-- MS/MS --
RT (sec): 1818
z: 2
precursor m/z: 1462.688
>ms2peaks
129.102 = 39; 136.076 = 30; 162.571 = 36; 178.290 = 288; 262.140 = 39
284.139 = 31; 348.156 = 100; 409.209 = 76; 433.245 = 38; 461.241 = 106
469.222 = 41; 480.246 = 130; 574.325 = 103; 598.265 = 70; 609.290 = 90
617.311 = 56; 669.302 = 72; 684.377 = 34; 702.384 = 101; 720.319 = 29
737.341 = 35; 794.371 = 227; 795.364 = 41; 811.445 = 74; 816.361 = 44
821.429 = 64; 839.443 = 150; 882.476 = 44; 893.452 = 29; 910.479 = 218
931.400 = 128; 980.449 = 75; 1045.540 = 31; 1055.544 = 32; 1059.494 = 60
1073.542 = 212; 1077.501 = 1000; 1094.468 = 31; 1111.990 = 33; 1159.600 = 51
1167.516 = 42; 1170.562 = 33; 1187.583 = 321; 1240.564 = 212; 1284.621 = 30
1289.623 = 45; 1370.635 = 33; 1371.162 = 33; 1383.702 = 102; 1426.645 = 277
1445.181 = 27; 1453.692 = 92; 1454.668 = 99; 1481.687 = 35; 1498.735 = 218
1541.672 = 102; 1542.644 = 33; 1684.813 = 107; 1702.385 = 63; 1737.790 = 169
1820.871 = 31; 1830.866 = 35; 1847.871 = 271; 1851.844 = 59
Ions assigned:
262.14 → y2+
409.21 → y3+
480.25 → y4+
609.29 → y5+
737.34 → y6+
794.37 → y7+
980.45 → y8+
1077.50 → y9+
1240.56 → y10+
1426.65 → y11+
1541.67 → y12+
1737.79 → y14+
1851.84 → y15+
1370.64 → y22++
348.16 → b3+
461.24 → b4+
574.33 → b5+
702.38 → b6+
839.44 → b7+
910.48 → b8+
1073.54 → b9+
1187.58 → b10+
1383.70 → b12+
1498.74 → b13+
1684.81 → b14+
1847.87 → b15+
129.10 → y1-H2O+
720.32 → y6-NH3+
1059.49 → y9-H2O+
1167.52 → y19-NH3++
684.38 → b6-H2O+
821.43 → b7-H2O+
893.45 → b8-NH3+
1170.56 → b10-NH3+
1830.87 → b15-NH3+
433.25 → a4+
811.45 → a7+
1453.69 → parent-H2O++
284.14 → int PW
469.22 → int PWGQ
598.27 → int PWGQE
669.30 → int PWGQEA
136.08 → imm Y
Suggested sequence: SPYLLQHAYNPVDWYPWGQEAFDK
Estimated probability: 0.99
PTMs: none; Chemical formula: C140H186N32O38; Bonds covered: 20 of 23; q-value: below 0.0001; Protein match: Spermatogenesis-associated protein 20 (Spata20, Q80YT5); Residues: 74-97; Order taken from the database: S1-P2, P11-V12, D23-K24

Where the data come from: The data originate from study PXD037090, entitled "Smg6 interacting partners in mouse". The sample was sourced from Mus musculus. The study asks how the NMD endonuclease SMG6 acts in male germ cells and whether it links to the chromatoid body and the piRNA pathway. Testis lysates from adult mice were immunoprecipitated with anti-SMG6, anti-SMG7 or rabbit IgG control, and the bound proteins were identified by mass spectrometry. Experimental condition: material: chromatoid body from testis; genotype: control (Smg6 floxed, Ngn3-Cre negative); extract: DDX4 immunoprecipitation (chromatoid body isolation). Protease for the digest: trypsin. Instrument and fragmentation method: LTQ Orbitrap Elite, HCD.